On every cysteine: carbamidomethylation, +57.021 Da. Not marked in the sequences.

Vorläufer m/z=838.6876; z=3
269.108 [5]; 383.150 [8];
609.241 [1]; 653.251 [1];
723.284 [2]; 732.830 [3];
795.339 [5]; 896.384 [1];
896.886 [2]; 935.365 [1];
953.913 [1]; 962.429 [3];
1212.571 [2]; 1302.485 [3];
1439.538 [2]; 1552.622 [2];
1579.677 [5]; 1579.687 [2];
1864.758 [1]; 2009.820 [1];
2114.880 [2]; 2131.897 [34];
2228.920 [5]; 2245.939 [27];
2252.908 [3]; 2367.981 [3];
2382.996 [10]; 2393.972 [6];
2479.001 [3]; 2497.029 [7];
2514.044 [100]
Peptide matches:
1. MHNPENPDDHDHIYFFQDDK (secure)
PTMs: none
Share of listed intensity explained: 88%
Bond coverage: 12 of 19
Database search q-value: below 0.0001
Protein: Hemopexin (hpxb, A0A8D0ARE1)
Protein positions: 110-129
Fragment ions: 269.108 b2, 383.150 b3, 609.241 b5, 723.284 b6, 732.830 y11(2+), 896.384 y14(2+), 896.886 y14(2+) M+1, 935.365 b8, 962.429 y7, 1212.571 y9, 1302.485 b11, 1439.538 b12, 1552.622 b13, 1579.677 y12, 2009.820 b16, 2114.880 y17-NH3, 2131.897 y17, 2228.920 y18-NH3, 2245.939 y18, 2252.908 b18, 2382.996 y19, 2514.044 precursor

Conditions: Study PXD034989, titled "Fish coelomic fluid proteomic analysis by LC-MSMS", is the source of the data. Proteins were subjected to digestion with trypsin. The experiment used timsTOF Pro as its mass spectrometer.